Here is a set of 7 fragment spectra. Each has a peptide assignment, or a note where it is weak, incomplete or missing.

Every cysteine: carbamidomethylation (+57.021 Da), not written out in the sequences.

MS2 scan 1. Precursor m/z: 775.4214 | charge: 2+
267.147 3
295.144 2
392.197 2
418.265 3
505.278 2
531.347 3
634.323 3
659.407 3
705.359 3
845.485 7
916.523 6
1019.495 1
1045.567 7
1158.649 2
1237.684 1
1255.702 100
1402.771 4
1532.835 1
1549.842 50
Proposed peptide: FFPLEAWQIGK[hydroxyisobutyryl]K [90%]
Modifications: hydroxyisobutyrylation on K11 | Observed mass: 1548.828 Da | Stretches of unproven order: G10-K12
Ion assignments:
418.27 y_3
531.35 y_4
659.41 y_5
845.49 y_6
916.52 y_7
1045.57 y_8
1158.65 y_9
1255.70 y_10
1402.77 y_11
295.14 b_2
392.20 b_3
505.28 b_4
634.32 b_5
705.36 b_6
1019.50 b_8
1237.68 y_10-H2O
267.15 a_2
1549.84 prec

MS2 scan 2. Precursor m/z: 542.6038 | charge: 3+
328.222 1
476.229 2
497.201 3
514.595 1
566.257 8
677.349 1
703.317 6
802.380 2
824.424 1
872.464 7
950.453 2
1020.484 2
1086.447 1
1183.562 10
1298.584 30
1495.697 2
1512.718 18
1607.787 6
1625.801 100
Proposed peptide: LK[hydroxyisobutyryl]DYAFVHFEDR [85%]
Modifications: hydroxyisobutyrylation on K2 | Observed mass: 1624.790 Da | Stretches of unproven order: F9-R12
Ion assignments:
566.26 y_4
703.32 y_5
802.38 y_6
1020.48 y_8
1183.56 y_9
1298.58 y_10
1512.72 y_11
328.22 b_2
677.35 b_5
824.42 b_6
1495.70 y_11-NH3
1625.80 prec
497.20 DYAF internal

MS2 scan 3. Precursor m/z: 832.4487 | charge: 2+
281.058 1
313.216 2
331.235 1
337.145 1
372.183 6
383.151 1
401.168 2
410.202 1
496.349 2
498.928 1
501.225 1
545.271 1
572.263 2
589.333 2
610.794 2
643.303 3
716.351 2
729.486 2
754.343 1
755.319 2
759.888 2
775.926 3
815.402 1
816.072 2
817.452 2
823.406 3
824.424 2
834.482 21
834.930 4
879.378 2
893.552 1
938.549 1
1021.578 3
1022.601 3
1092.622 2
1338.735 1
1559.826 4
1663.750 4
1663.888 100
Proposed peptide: NKEEAAEYAK[hydroxyisobutyryl]LLAK [40%]
Observed mass: 1662.883 Da
Ion assignments:
331.24 y_3
729.49 y_6
1021.58 y_8
1092.62 y_9
372.18 b_3
501.23 b_4
572.26 b_5
643.30 b_6
610.79 b_10²⁺
754.34 b_7-H2O
755.32 b_7-NH3
1663.89 prec

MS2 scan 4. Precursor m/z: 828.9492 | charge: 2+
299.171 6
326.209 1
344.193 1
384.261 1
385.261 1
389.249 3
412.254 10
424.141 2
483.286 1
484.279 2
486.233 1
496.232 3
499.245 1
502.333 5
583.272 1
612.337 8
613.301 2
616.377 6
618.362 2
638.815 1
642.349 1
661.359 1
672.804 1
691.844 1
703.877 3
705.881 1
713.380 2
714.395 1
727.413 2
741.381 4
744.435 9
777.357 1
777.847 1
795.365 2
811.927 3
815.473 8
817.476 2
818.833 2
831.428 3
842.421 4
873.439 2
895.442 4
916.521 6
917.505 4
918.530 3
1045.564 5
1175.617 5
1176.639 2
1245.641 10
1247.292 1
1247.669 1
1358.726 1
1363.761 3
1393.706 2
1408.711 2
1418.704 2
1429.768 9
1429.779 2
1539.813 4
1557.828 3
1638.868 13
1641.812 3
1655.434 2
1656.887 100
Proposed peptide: VQALAEETAQNLK[hydroxyisobutyryl]R [90%]
Modifications: hydroxyisobutyrylation on K13 | Observed mass: 1655.884 Da | Stretches of unproven order: K13-R14
Ion assignments:
389.25 y_2
502.33 y_3
616.38 y_4
744.44 y_5
815.47 y_6
916.52 y_7
1045.56 y_8
1245.64 y_10
1358.73 y_11
1429.77 y_12
1557.83 y_13
299.17 b_3
412.25 b_4
483.29 b_5
612.34 b_6
741.38 b_7
842.42 b_8
727.41 y_5-NH3
1539.81 y_13-H2O
895.44 b_9-H2O
384.26 a_4
713.38 a_7
1656.89 prec

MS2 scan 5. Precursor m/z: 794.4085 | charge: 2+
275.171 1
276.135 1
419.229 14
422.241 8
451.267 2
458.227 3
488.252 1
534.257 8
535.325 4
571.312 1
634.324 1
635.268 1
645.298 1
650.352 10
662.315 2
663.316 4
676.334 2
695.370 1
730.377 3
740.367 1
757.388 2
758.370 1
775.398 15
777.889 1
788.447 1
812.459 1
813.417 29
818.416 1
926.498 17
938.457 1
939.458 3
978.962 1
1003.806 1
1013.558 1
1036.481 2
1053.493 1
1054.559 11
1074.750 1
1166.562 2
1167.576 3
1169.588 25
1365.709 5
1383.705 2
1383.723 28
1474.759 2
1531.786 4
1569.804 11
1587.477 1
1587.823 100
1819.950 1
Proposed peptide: GFK[hydroxyisobutyryl]DQIYDIFQK [90%]
Modifications: hydroxyisobutyrylation on K3 | Observed mass: 1586.802 Da | Stretches of unproven order: G1-F2, Q11-K12
Ion assignments:
275.17 y_2
422.24 y_3
535.33 y_4
650.35 y_5
813.42 y_6
926.50 y_7
1054.56 y_8
1169.59 y_9
1383.72 y_10
419.23 b_3
534.26 b_4
662.32 b_5
775.40 b_6
938.46 b_7
1053.49 b_8
1365.71 y_10-H2O
757.39 b_6-H2O
758.37 b_6-NH3
634.32 a_5
276.14 FQ internal
458.23 K[hydroxyisobutyryl]DQ internal
571.31 K[hydroxyisobutyryl]DQI internal

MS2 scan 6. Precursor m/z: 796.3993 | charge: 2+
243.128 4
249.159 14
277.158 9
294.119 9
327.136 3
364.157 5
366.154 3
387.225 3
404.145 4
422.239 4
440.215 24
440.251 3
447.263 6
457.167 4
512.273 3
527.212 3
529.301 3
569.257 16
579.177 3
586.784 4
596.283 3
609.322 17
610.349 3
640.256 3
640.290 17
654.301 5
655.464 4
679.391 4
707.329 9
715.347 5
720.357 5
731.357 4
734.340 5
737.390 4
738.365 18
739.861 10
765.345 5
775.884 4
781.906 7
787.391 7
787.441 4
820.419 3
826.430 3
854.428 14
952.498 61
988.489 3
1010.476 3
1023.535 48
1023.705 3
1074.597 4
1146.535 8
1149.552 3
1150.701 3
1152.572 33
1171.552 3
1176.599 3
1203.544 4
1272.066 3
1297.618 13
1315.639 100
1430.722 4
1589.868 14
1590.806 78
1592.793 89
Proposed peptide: LYYEAK[hydroxyisobutyryl]EYDLAK [90%]
Modifications: hydroxyisobutyrylation on K6 | Observed mass: 1590.784 Da | Stretches of unproven order: D9-K12
Ion assignments:
609.32 y_5
738.37 y_6
952.50 y_7
1023.54 y_8
512.27 y_8²⁺
1152.57 y_9
1315.64 y_10
739.86 y_11²⁺
277.16 b_2
440.22 b_3
569.26 b_4
640.29 b_5
854.43 b_6
1146.54 b_8
720.36 y_6-H2O
1297.62 y_10-H2O
249.16 a_2
826.43 a_6
787.39 prec-H2O²⁺
327.14 YY internal
527.21 YYEA internal

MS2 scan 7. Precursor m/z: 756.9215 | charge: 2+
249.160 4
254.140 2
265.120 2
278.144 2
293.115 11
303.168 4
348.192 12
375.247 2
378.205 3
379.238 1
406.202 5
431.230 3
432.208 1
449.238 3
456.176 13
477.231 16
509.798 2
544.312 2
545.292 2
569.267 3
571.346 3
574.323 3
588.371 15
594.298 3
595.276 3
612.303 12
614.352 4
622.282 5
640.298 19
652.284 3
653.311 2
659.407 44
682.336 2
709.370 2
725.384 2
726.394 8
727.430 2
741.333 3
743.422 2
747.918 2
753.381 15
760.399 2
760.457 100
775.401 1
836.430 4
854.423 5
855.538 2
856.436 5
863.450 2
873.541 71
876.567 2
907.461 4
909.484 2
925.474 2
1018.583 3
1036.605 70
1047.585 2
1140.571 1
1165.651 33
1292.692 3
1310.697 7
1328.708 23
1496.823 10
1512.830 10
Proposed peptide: ALYEYLTAK[hydroxyisobutyryl]NLK [90%]
Modifications: hydroxyisobutyrylation on K9 | Observed mass: 1511.828 Da | Stretches of unproven order: A1-L2, K9-K12
Ion assignments:
588.37 y_4
659.41 y_5
760.46 y_6
873.54 y_7
1036.61 y_8
1165.65 y_9
1328.71 y_10
348.19 b_3
477.23 b_4
640.30 b_5
753.38 b_6
854.42 b_7
925.47 b_8
571.35 y_4-NH3
509.80 y_8-H2O²⁺
574.32 y_9-H2O²⁺
1310.70 y_10-H2O
622.28 b_5-H2O
907.46 b_8-H2O
449.24 a_4
612.30 a_5
725.38 a_6
747.92 prec-H2O²⁺
1512.83 prec
265.12 YE-CO internal
293.12 YE internal
378.21 YLT internal
456.18 YEY internal

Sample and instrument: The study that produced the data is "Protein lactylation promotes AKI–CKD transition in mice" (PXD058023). The material is from Mus musculus. Cleaved with trypsin. Spectra from timsTOF Pro. Fragments with a clear isotope pattern were recalculated as singly charged ions.